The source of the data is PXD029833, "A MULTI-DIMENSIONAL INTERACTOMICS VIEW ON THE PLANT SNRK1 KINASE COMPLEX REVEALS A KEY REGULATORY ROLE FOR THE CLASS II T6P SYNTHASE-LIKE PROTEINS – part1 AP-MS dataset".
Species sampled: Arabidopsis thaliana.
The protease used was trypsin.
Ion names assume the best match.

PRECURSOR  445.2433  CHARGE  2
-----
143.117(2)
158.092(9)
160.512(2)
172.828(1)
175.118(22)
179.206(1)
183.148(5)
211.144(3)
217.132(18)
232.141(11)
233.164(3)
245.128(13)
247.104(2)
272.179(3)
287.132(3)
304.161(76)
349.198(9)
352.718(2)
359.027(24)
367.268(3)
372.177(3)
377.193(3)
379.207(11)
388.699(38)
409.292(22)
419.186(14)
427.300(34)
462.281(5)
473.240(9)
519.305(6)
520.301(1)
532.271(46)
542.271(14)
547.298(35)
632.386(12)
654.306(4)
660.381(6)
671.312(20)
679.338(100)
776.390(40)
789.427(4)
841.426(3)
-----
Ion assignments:
m/z 175.118: y1
m/z 304.161: y2
m/z 419.186: y3
m/z 532.271: y4
m/z 679.338: y5
m/z 776.390: y6
m/z 388.699: y6++
m/z 211.144: b2
m/z 158.092: y1-NH3
m/z 287.132: y2-NH3
m/z 183.148: a2
m/z 217.132: int. PF-CO
m/z 245.128: int. PF
m/z 473.240: int. PFID
Peptide: LPFIDER
Reliability: very strong
Modified residues: none; Calculated mass: 888.4705 Da; Bond coverage: 6 of 6; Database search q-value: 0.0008; Precursor neutral mass: 888.472 Da